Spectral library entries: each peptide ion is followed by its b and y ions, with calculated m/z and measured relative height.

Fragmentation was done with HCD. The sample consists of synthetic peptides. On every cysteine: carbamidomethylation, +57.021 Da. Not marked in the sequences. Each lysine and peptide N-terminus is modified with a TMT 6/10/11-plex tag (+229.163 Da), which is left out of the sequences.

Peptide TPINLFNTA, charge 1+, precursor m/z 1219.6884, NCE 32
305.15	1	y3
331.22	100	b1
428.27	3	b2
452.21	1	y4
541.35	41	b3
565.30	1	y5
655.40	91	b4
679.34	1	y6
768.48	65	b5
889.48	13	y8
915.55	37	b6
1029.59	26	b7
1130.64	10	b8

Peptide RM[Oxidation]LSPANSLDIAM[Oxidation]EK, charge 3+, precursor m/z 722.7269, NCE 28
326.68	1	y3^2+
362.20	2	y4^2+
376.28	4	y1
505.32	5	y2
508.28	1	b7^2+
551.80	4	b8^2+
608.34	4	b9^2+
652.35	5	y3
665.85	20	b10^2+
717.38	4	y11^2+
722.40	16	b11^2+
723.39	100	y4
757.91	6	b12^2+
831.43	1	b13^2+
836.47	3	y5
951.50	2	y6

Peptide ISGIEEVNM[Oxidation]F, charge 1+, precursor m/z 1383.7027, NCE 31
313.12	3	y2
343.25	40	b1
427.16	4	y3
430.29	20	b2
487.31	35	b3
600.39	42	b4
729.43	58	b5
858.48	100	b6
957.55	48	b7
1071.59	31	b8
1218.62	2	b9